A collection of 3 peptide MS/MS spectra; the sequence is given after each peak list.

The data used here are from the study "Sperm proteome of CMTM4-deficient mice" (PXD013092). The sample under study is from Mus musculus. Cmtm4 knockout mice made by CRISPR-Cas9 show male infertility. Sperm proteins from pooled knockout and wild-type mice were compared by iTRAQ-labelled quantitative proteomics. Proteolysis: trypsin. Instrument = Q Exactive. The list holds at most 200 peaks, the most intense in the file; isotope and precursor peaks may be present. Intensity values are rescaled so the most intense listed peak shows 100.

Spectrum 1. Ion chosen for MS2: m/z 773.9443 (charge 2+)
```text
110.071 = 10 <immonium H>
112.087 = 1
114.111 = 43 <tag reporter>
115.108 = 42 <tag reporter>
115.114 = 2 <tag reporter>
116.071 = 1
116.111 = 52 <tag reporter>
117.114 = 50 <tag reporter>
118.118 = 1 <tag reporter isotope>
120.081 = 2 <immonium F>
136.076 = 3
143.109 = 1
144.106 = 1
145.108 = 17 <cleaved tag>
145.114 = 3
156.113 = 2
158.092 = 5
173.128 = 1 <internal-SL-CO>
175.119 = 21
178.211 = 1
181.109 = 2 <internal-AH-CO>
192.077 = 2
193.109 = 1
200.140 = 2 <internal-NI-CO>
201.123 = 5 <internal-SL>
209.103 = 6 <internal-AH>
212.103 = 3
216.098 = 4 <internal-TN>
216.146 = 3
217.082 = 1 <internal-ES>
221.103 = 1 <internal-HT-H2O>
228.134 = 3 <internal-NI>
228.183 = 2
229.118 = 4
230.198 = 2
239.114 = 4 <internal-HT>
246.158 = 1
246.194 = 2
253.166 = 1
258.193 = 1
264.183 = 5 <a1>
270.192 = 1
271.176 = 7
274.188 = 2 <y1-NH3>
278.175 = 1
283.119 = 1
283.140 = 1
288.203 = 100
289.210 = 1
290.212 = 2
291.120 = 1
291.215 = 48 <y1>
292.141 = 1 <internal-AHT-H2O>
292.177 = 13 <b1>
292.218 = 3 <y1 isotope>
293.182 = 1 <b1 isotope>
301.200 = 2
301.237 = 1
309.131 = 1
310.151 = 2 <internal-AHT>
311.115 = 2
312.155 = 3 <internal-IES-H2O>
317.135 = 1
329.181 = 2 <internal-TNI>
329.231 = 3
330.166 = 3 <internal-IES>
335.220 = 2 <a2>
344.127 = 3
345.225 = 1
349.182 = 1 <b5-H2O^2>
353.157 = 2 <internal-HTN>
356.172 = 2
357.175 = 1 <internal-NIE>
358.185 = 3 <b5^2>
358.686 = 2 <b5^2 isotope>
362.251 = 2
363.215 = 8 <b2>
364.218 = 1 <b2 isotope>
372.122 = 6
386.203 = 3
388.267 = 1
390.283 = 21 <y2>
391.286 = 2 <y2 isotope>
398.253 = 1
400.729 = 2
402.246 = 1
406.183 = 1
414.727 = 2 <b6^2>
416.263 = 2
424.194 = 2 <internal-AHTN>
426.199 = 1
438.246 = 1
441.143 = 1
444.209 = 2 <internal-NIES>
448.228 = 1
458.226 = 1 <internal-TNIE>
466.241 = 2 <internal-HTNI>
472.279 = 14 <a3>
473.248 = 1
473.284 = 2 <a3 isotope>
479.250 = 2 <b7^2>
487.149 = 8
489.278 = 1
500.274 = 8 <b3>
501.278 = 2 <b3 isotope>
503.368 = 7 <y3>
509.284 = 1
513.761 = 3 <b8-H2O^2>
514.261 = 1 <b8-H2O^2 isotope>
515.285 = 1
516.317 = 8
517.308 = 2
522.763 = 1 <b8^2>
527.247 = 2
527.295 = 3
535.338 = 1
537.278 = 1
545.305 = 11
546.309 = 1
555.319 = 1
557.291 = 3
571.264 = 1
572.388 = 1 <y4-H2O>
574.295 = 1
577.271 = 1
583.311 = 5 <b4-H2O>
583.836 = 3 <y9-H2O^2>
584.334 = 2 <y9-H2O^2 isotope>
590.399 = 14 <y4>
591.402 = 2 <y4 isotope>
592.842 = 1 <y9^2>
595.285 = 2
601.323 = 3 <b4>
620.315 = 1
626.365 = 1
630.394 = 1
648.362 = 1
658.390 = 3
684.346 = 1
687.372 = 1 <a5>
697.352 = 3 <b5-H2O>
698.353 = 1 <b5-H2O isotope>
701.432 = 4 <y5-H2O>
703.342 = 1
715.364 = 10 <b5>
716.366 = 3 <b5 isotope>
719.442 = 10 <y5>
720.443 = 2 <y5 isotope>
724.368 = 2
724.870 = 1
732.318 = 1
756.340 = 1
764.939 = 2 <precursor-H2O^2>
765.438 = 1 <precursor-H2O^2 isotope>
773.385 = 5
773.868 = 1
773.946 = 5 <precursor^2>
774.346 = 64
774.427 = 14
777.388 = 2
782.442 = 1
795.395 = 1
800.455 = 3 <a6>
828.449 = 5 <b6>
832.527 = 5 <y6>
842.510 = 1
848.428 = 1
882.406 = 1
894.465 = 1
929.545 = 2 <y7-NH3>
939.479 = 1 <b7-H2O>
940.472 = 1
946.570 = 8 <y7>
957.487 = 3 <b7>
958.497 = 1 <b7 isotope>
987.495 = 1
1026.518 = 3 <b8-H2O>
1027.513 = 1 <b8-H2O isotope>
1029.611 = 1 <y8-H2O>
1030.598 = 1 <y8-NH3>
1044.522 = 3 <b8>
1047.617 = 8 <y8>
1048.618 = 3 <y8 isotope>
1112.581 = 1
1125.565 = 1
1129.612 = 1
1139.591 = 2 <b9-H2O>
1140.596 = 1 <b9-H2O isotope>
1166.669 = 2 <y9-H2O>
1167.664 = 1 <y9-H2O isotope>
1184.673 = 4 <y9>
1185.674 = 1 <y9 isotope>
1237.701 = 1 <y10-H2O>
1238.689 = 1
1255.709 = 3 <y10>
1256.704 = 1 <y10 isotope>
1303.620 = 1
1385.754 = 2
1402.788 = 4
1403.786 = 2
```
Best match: [iTRAQ4plex]-FAHTNIESLVK[iTRAQ4plex], probability 0.99

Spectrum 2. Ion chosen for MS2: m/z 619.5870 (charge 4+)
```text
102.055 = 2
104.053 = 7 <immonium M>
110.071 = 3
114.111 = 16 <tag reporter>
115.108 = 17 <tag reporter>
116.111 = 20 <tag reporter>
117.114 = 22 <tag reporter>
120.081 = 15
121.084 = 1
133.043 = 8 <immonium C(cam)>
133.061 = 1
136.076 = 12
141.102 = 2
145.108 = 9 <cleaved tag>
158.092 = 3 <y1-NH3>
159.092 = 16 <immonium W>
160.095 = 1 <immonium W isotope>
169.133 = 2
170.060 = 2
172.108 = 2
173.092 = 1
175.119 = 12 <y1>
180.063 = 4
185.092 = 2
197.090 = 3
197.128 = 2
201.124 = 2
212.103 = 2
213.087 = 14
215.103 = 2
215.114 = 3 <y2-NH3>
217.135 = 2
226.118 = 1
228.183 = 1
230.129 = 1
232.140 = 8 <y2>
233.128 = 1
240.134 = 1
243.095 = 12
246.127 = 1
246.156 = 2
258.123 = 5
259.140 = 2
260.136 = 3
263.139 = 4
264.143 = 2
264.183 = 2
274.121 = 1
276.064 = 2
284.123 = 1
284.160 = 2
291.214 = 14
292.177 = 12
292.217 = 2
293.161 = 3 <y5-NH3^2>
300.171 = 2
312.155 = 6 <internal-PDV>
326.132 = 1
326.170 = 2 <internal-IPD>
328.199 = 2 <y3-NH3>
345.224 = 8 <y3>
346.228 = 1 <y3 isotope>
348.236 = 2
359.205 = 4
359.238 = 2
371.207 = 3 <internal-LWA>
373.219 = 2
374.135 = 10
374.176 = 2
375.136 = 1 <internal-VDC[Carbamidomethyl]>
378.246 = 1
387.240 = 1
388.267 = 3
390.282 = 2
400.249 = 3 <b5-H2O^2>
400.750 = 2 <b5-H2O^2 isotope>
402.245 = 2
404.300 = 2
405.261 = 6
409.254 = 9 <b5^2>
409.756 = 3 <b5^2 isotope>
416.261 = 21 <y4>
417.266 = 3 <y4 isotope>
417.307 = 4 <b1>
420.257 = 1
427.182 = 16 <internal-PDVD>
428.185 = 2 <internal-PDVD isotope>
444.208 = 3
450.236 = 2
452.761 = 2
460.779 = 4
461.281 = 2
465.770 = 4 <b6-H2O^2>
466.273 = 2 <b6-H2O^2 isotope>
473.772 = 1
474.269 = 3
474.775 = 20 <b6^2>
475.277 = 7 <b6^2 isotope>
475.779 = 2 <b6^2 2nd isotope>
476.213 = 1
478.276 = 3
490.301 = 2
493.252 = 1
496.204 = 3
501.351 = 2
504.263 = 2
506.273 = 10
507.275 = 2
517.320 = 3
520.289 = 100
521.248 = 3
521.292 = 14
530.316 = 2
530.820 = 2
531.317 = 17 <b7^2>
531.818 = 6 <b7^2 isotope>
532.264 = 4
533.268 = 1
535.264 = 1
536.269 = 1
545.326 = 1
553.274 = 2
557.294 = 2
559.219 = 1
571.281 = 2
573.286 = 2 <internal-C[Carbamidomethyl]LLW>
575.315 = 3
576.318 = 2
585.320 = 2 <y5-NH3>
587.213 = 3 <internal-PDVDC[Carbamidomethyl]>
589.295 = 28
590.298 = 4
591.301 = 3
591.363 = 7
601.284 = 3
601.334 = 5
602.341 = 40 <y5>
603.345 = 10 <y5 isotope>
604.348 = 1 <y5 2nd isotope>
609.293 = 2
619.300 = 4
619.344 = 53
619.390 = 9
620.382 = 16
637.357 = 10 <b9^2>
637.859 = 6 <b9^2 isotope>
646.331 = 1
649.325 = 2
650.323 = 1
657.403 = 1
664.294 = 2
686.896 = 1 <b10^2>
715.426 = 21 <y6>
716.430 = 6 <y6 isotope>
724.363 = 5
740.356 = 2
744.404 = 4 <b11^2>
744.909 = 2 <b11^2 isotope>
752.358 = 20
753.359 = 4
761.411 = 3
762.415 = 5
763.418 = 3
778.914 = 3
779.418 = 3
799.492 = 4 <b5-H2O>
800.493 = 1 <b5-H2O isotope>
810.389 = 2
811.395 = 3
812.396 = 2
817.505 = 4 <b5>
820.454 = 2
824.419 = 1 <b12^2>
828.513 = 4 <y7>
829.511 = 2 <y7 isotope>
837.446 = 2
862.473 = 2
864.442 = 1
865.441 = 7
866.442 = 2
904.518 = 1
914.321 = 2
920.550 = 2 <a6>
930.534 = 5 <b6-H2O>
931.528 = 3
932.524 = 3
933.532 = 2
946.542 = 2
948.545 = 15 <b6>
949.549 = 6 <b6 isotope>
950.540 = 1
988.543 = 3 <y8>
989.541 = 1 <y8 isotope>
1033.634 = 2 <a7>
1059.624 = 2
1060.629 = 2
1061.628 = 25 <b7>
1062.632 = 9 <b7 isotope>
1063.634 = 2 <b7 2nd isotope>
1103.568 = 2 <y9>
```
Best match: [iTRAQ4plex]-K[iTRAQ4plex]PTTTMIPDVDC[Carbamidomethyl]LLWAIGR, probability 0.99

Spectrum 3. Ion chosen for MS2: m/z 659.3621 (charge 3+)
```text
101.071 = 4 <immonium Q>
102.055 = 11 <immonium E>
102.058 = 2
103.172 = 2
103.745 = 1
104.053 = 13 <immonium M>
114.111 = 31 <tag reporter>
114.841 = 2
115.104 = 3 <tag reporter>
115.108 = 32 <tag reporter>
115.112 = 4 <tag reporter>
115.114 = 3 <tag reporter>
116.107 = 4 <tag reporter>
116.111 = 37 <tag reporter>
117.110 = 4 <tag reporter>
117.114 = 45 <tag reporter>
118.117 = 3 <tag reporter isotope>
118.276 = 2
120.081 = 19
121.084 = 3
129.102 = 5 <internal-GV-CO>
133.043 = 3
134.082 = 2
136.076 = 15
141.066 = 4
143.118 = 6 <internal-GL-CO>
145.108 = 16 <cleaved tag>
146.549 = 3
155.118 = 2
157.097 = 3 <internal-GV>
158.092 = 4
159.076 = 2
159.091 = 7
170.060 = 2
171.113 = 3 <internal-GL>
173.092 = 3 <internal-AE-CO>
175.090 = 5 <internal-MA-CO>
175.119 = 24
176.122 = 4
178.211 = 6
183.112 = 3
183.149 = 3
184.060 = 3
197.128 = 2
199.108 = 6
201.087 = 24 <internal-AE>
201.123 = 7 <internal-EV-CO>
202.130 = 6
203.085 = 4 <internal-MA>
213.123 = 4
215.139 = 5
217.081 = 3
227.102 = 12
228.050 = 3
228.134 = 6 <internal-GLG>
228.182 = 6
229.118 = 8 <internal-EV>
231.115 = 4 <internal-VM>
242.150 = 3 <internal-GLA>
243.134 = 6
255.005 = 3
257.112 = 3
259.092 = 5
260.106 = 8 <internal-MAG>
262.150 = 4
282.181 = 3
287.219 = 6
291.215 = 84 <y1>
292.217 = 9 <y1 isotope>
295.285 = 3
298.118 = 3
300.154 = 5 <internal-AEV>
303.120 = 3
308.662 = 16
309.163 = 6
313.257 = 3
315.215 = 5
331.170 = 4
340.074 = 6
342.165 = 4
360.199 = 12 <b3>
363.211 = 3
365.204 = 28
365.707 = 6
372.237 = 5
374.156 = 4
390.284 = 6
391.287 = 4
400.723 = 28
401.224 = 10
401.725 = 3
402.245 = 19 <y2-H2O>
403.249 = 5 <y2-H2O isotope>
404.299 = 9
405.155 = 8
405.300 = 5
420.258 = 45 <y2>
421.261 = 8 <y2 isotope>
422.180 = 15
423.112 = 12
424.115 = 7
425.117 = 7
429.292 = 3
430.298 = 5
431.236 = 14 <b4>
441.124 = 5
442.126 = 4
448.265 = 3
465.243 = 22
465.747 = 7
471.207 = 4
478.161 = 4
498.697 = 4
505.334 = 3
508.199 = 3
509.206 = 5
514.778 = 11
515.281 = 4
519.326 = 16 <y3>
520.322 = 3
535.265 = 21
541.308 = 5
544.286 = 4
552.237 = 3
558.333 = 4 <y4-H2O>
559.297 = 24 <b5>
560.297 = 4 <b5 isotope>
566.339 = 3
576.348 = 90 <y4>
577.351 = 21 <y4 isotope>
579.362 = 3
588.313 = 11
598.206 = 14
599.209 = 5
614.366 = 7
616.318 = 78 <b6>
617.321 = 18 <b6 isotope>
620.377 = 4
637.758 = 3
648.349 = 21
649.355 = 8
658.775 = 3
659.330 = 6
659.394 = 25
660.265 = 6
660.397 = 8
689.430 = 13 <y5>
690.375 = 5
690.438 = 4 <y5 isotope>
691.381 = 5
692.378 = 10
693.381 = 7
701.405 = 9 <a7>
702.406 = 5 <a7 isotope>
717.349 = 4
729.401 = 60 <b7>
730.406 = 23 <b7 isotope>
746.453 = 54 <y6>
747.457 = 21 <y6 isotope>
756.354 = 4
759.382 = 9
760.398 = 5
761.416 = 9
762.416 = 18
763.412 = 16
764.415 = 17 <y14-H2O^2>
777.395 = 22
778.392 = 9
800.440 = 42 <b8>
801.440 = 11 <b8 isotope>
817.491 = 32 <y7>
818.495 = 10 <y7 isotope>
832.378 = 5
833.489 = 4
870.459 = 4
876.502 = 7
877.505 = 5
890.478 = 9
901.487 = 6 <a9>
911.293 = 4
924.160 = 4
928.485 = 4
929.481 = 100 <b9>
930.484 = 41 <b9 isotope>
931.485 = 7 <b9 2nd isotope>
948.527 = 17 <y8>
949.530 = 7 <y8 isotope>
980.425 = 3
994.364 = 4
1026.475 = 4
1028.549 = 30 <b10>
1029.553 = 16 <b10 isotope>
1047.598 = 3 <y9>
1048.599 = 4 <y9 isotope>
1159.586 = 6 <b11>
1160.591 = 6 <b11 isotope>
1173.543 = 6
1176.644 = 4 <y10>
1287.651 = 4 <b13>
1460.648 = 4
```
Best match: [iTRAQ4plex]-SGAAQGLAEVMAGLGVEK[iTRAQ4plex], probability 0.99